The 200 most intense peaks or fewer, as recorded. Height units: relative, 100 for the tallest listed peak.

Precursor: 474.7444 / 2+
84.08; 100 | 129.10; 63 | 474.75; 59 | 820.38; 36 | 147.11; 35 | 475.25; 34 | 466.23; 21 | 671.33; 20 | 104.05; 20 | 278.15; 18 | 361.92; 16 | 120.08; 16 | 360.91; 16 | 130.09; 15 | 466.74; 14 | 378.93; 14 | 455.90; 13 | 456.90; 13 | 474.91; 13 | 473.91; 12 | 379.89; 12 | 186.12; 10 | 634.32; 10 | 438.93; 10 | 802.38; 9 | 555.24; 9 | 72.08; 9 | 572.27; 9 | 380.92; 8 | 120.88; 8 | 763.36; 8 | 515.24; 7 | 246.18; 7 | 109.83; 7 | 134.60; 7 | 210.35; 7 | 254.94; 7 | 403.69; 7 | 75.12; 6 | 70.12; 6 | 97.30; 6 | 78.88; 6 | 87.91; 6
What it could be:
- KGEAEGVMK (prob. 99%)
Error: -0.4 ppm
From protein: GMP synthase [glutamine-hydrolyzing] (guaA, A0ABN3Z535)
Organism: Bacillus atrophaeus
Measured neutral mass: 947.474 Da
Peak assignments: 147.11 y1, 278.15 y2, 634.32 y6, 763.36 y7, 820.38 y8, 186.12 b2, 515.24 b5, 572.27 b6, 671.33 b7, 802.38 b8, 129.10 y1-H2O, 130.09 y1-NH3, 555.24 b6-NH3, 466.23 p-NH3^2, 474.75 p^2, 72.08 imm. V, 84.08 imm. K-NH3, 104.05 imm. M, 466.74 p-NH3^2 13C, 475.25 p^2 13C

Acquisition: The specimen is from Bacillus atrophaeus ATCC 9372. The sample: strain: ATCC 9372; material: spores; extract: SDS-PAGE single band, trypsin digest. For digestion, trypsin was used. For these measurements the instrument was Q Exactive HF.